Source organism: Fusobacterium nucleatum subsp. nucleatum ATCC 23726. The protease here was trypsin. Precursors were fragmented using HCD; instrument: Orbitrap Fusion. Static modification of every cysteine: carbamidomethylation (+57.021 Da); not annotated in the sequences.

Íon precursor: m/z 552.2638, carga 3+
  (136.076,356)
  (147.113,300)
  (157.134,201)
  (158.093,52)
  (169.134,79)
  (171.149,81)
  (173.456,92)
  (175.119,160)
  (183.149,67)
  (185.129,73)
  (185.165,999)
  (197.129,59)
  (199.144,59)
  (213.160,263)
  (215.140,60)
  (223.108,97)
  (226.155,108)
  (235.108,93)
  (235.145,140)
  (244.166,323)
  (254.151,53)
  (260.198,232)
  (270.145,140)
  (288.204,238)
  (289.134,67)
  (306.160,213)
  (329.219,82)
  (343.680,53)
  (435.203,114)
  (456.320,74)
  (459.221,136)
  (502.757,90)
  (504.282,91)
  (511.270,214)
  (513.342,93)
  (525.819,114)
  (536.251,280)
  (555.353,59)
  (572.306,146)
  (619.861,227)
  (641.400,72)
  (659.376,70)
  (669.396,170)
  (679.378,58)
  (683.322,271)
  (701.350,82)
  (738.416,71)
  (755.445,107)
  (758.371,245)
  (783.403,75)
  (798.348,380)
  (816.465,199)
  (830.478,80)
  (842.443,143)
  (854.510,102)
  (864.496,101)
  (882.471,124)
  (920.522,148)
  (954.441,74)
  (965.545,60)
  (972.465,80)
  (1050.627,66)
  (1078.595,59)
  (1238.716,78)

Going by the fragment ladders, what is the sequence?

Charge 3+ and m/z 552.2638 put the neutral mass of the precursor at 1653.770 Da.

y ladder as read from the C-terminus, with water plus a proton (19.018) as the base:
y1 175.119: +156.101 = R
y2 306.160: +131.041 = M
y3 435.203: +129.043 = E
y4 536.251: +101.048 = T
y5 683.322: +147.071 = F
y6 798.348: +115.026 = D
y? 954.441: +156.093 = a gap that may be R, or G + V (this step gives no order)
Last y ion to whole peptide (MH+): 700.34 = a gap, left open

Starting from a proton (1.007), the b series reads from the N-terminus:
b? 459.221: +458.214 = a gap, left open
b? 572.306: +113.085 = L/I
b? 701.350: +129.044 = E
b? 758.371: +57.021 = G
b? 972.465: +214.094 = a gap that may be D + V (this step gives no order)

Joining the ladders at b 758.371 and y 798.348: 99.07 = V

Putting the steps together: [458.214 Da]LEGVDFTEMR. This is not a full sequence. Mass does not tell L from I, so L stands for either.

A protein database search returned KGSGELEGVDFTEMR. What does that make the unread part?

KGSGE weighs 458.213, for the gap of 458.214.
Whole peptide: calculated 1653.767 Da, measured 1653.770.

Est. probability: 99%
Peak identities:
- y6, 798.35
- y4, 536.25
- y5, 683.32
- b8, 758.37
- y2, 306.16
- y1, 175.12
- b6, 572.31
- b5, 459.22
- y3, 435.20
- b7, 701.35
- b10, 972.47
- y8, 954.44
- y2-17, 289.13
- y1-17, 158.09